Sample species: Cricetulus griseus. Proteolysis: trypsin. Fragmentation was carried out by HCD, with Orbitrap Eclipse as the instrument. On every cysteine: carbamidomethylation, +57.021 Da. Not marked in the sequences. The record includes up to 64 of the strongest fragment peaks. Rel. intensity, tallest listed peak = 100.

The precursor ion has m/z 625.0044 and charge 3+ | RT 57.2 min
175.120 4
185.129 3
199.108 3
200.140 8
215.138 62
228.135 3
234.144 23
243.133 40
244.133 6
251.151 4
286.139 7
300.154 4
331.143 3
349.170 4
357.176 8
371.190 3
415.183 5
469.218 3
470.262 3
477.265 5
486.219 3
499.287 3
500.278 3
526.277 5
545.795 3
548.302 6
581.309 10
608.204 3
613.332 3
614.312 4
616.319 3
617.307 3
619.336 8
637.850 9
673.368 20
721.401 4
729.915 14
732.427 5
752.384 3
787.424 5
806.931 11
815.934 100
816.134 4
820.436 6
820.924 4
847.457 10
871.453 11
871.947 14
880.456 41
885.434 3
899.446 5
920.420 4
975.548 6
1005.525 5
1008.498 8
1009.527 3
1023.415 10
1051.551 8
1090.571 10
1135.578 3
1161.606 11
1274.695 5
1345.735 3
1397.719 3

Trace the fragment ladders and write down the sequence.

Neutral precursor mass: 1871.991 Da, from m/z 625.0044 at charge 3+.

y-ion ladder, read starting at the C-terminus, from H2O plus a proton (19.018):
y2 234.144: +215.126 = a mass that would fit K + S
y3 349.170: +115.026 = D
y4 477.265: +128.095 = K
y5 548.302: +71.037 = A
y6 619.336: +71.034 = A
y7 732.427: +113.091 = L/I
y8 847.457: +115.030 = D
y9 975.548: +128.091 = K
y10 1090.571: +115.023 = D
y11 1161.606: +71.035 = A
y12 1274.695: +113.089 = L/I
y13 1345.735: +71.040 = A
From the final y ion to the whole peptide (MH+): 527.26 = a gap, left open

The b-ion series, read from the N-terminus, with a start of 1.007 (one proton):
b2 243.133: +242.126 = a mass that would fit E + L/I, or K + N
b3 300.154: +57.021 = G
b4 415.183: +115.029 = D

Across the two ladders, b 415.183 to the complement of y 1345.735: 113.09 = L/I

Partial sequence: [242.126]GDLALADKDLAAKD[215.126]. L = Leu or Ile.

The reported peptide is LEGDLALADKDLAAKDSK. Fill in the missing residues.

LE accounts for the 242.126 gap (calc. 242.127).
SK accounts for the 215.126 gap (calc. 215.127).
The whole peptide comes to 1871.984 Da, against 1871.991 measured.

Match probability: 0.90
Matched peaks: {"815.93": "y16(2+)", "215.14": "a2", "880.46": "y17(2+)", "243.13": "b2", "234.14": "y2", "673.37": "y13(2+)", "871.95": "y17-NH3(2+)", "729.92": "y14(2+)", "1161.61": "y11", "806.93": "y16-H2O(2+)", "871.45": "y17-H2O(2+)", "1090.57": "y10", "581.31": "y11(2+)", "847.46": "y8", "637.85": "y12(2+)", "200.14": "AK internal", "619.34": "y6", "357.18": "GDLA internal", "286.14": "GDL internal", "820.44": "b16(2+)", "548.30": "y5", "975.55": "y9", "415.18": "b4", "732.43": "y7", "787.42": "y15(2+)", "1274.70": "y12", "477.27": "y4", "349.17": "y3", "300.15": "b3", "721.40": "y14-NH3(2+)", "1345.74": "y13", "545.80": "y10(2+)", "1009.53": "b10-NH3", "185.13": "LA internal", "371.19": "ALAD internal"}